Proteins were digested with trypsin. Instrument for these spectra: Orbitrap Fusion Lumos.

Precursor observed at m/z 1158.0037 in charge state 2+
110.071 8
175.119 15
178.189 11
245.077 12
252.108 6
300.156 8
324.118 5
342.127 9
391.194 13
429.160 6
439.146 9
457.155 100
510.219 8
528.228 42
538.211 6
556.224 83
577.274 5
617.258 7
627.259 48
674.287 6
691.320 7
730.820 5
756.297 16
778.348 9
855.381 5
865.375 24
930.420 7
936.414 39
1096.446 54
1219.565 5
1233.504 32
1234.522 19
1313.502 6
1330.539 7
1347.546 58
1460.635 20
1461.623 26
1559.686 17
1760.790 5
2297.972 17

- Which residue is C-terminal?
  The residue is arginine (R).

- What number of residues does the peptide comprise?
  Peptide length = 20 residues.

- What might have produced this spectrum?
  (-17.03)-QTEDVAEVLNHC(+57.02)ASSNWSER
Reliability: high

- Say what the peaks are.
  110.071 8 immonium H
175.119 15 y1
178.189 11 ?
245.077 12 internal-ED
252.108 6 internal-NH
300.156 8 internal-VAE
324.118 5 b3-H2O
342.127 9 b3
391.194 13 y3
429.160 6 a4
439.146 9 b4-H2O
457.155 100 b4
510.219 8 ?
528.228 42 a5
538.211 6 b5-H2O
556.224 83 b5
577.274 5 y4
617.258 7 y10²⁺
627.259 48 b6
674.287 6 y11²⁺
691.320 7 y5
730.820 5 y12²⁺
756.297 16 b7
778.348 9 y6
855.381 5 b8
865.375 24 y7
930.420 7 ?
936.414 39 y8
1096.446 54 y9
1219.565 5 b11
1233.504 32 y10
1234.522 19 ?
1313.502 6 ?
1330.539 7 y11-NH3
1347.546 58 y11
1460.635 20 y12
1461.623 26 ?
1559.686 17 y13
1760.790 5 ?
2297.972 17 ?